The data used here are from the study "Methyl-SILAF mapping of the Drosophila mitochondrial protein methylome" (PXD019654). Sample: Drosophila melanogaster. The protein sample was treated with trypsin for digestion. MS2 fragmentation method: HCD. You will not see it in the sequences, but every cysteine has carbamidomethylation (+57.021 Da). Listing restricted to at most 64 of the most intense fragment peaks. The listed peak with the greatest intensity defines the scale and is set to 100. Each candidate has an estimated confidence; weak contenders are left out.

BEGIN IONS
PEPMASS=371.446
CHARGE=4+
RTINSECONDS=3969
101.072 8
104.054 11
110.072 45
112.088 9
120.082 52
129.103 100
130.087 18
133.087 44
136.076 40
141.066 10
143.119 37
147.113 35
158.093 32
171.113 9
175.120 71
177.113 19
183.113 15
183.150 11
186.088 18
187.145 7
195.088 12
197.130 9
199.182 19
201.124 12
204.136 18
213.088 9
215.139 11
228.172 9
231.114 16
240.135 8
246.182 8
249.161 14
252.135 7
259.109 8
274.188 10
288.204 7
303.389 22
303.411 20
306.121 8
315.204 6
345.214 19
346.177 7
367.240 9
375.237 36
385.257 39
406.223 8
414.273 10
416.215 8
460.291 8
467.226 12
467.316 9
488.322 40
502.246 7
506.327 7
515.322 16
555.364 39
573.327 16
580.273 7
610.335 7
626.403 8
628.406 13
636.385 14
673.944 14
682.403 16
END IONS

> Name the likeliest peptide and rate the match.
VKVDDDEGHITVR (confidence 0.99)

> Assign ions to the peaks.
110.072 -> imm. H, 112.088 -> imm. R-NH3, 158.093 -> y1-NH3, 175.120 -> y1, 228.172 -> b2, 274.188 -> y2, 375.237 -> y3, 406.223 -> y7++, 488.322 -> y4, 682.403 -> y6

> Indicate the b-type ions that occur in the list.
b2.